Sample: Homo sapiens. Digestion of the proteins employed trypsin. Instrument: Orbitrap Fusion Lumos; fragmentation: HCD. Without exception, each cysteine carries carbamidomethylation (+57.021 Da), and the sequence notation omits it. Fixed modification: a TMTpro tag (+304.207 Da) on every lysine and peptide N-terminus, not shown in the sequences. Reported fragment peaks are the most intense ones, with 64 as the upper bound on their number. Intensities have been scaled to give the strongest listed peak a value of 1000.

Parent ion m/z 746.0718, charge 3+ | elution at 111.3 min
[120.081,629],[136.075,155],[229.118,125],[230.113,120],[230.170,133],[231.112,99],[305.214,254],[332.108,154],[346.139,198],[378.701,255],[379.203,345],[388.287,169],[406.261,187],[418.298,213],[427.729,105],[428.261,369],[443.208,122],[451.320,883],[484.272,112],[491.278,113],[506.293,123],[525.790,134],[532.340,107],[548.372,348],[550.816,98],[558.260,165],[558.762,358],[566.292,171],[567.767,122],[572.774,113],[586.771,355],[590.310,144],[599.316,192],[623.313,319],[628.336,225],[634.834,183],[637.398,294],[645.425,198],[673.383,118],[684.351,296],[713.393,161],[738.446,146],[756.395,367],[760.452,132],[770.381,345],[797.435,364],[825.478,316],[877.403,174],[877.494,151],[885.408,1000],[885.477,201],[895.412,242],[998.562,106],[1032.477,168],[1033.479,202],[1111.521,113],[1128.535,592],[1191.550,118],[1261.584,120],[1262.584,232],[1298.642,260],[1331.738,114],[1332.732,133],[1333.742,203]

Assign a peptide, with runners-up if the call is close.
ESYITDDIGISTWK [firm, 99%]

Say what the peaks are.
- 136.075: Y immonium
- 305.214: tag ion
- 332.108: TDD internal
- 406.261: a1
- 451.320: y1
- 637.398: y2
- 684.351: b3
- 738.446: y3
- 797.435: b4
- 825.478: y4
- 1128.535: b7
- 1298.642: b9

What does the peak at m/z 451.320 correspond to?
Ion y1 is the peak at m/z 451.320: the last residue (K), charge 1+.